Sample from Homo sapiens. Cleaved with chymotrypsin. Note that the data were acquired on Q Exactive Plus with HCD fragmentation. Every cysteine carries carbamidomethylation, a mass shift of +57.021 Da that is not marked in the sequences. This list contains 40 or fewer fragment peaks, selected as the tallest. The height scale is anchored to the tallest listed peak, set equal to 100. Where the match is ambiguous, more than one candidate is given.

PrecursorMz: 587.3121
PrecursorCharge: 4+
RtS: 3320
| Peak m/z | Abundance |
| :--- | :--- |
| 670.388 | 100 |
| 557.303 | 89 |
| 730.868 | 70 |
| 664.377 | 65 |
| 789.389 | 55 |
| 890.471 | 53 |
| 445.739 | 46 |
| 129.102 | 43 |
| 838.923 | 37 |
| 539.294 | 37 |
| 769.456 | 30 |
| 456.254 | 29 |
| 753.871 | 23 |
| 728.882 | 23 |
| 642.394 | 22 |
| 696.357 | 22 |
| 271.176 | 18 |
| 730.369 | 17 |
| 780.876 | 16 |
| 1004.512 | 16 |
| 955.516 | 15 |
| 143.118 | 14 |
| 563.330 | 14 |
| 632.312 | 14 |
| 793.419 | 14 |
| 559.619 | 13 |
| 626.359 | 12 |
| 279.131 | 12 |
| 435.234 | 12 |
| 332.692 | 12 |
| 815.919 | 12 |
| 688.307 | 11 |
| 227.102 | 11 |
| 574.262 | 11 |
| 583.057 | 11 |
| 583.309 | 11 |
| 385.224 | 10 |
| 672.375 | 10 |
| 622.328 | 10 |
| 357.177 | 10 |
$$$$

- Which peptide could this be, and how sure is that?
  RDIATIVADKCVNPETKRPY
Probability: 99%
Runners-up: none close

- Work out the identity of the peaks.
  227.102 (internal-PE) | 279.131 (y2) | 332.692 (y5^2+) | 435.234 (y3) | 445.739 (y7^2+) | 456.254 (b4) | 539.294 (b5-18) | 557.303 (b5) | 559.619 (y14^3+) | 563.330 (y4) | 583.057 (prec-17^4+) | 583.309 (prec-17^4+ M+1) | 622.328 (b11^2+) | 632.312 (y10^2+) | 642.394 (a6) | 664.377 (y5) | 670.388 (b6) | 696.357 (y11^2+) | 728.882 (b13^2+) | 753.871 (y12^2+) | 769.456 (b7) | 780.876 (y13-17^2+) | 789.389 (y13^2+) | 793.419 (y6) | 838.923 (y14^2+) | 890.471 (y7) | 955.516 (b9) | 1004.512 (y8)

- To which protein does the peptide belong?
  Ribosome maturation protein SBDS (SBDS, Q9Y3A5), residues 109 to 128.

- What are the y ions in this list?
  y2, y3, y4, y5, y6, y7, y8, y10, y11, y12, y13 and y14.

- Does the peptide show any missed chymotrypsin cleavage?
  Count: 0.

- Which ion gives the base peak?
  m/z 670.388 is identified as b6, representing the first 6 residues (RDIATI), charge 1+.